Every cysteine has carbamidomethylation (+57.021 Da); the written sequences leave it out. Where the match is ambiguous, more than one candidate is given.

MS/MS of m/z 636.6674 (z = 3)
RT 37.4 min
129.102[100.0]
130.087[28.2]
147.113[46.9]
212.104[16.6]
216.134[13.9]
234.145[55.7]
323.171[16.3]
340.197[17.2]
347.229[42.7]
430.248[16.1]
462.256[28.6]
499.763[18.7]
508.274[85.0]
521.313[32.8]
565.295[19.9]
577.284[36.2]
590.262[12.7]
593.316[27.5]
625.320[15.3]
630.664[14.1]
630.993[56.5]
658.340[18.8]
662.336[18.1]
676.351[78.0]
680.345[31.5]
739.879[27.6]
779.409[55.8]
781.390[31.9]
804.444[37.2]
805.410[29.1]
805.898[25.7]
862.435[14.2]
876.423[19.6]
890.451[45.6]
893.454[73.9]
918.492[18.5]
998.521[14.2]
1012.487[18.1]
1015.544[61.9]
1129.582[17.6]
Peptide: KGLMYSVNPNKVDDLSK
Chance of being right: 0.99
Close rivals: none found
Molecular formula: C83H138N22O27S; Calculated monoisotopic mass: 1906.9822 Da; Explained intensity: 88%; Protein match: Gastrokine-1 (GKN1, Q9NS71); Residues: 117-133; Residues whose order the peaks leave open: G2-M4
Matched peaks: y1-18 (129.102) | y1-17 (130.087) | y1 (147.113) | NP internal (212.104) | y2-18 (216.134) | y2 (234.145) | PNK internal (340.197) | y3 (347.229) | b4 (430.248) | y4 (462.256) | y9-17^2 (499.763) | y9^2 (508.274) | y10^2 (565.295) | y5 (577.284) | b5 (593.316) | precursor-18^3 (630.664) | precursor-17^3 (630.993) | y12^2 (658.340) | b6-18 (662.336) | y6 (676.351) | b6 (680.345) | y13^2 (739.879) | b7 (779.409) | b14^2 (781.390) | y7 (804.444) | b8-17 (876.423) | y16^2 (890.451) | b8 (893.454) | y8 (918.492) | y9-17 (998.521) | y9 (1015.544) | y10 (1129.582)

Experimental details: Organism(s): Homo sapiens. Dissociation method: HCD.